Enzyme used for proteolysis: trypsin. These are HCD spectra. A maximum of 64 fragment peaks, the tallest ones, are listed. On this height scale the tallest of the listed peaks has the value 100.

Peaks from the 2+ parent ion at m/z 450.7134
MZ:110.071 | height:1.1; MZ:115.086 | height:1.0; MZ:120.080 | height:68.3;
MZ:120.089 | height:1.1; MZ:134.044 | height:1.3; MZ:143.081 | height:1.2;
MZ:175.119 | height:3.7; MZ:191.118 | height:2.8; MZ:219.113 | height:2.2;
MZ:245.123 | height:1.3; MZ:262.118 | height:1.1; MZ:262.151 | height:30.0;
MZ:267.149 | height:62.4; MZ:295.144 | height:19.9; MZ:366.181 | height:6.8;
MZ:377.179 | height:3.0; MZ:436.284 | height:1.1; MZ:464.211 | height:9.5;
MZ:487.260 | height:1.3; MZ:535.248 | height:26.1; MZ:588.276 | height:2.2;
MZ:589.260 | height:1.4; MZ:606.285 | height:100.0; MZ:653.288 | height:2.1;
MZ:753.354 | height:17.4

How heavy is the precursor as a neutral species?
899.412 Da, the result of (m/z minus 1.00728) times 2.

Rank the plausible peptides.
1) FFAASDSR (0.99)

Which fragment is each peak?
175.119 -> y1+ | 262.151 -> y2+ | 377.179 -> y3+ | 464.211 -> y4+ | 535.248 -> y5+ | 606.285 -> y6+ | 753.354 -> y7+ | 295.144 -> b2+ | 366.181 -> b3+ | 245.123 -> y2-NH3+ | 588.276 -> y6-H2O+ | 589.260 -> y6-NH3+ | 267.149 -> a2+ | 115.086 -> internal AA-CO | 143.081 -> internal AA | 191.118 -> internal FA-CO | 219.113 -> internal FA | 120.080 -> imm F

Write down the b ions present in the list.
b2 and b3.

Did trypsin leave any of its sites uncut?
No.

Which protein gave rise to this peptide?
Glutathione hydrolase (Rt10032_c10g4179, A0A511KIF2, Rhodotorula toruloides), residues 1114 to 1121 (not unique: other genes encoding it, 2).